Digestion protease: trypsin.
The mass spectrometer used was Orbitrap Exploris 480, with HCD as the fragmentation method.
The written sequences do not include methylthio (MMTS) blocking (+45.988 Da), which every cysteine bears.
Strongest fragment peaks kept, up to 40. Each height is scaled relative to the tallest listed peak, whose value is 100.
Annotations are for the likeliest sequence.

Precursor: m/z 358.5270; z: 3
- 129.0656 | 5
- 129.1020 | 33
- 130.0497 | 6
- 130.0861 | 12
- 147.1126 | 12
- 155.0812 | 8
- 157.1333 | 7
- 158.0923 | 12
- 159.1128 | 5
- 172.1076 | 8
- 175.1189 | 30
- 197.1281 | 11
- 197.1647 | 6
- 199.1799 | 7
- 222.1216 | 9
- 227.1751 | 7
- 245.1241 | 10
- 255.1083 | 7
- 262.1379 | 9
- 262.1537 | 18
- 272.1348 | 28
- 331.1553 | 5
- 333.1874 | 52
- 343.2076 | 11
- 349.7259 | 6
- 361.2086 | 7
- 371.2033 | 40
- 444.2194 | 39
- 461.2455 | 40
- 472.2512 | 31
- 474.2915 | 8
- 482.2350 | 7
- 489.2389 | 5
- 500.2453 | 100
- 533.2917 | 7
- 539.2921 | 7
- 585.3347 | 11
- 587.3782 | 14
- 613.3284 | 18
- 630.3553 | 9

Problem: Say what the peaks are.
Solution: 158.0923 -> y1-NH3, 175.1189 -> y1, 222.1216 -> y4-H2O++, 245.1241 -> y2-NH3, 255.1083 -> b2-NH3, 262.1537 -> y2, 272.1348 -> b2, 333.1874 -> y3, 343.2076 -> a3, 371.2033 -> b3, 444.2194 -> y4-NH3, 461.2455 -> y4, 472.2512 -> a4, 482.2350 -> b4-H2O, 500.2453 -> b4, 585.3347 -> a5, 613.3284 -> b5

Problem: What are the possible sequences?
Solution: {"RDVELQASR": 0.99}

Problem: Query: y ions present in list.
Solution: y1, y2, y3 and y4.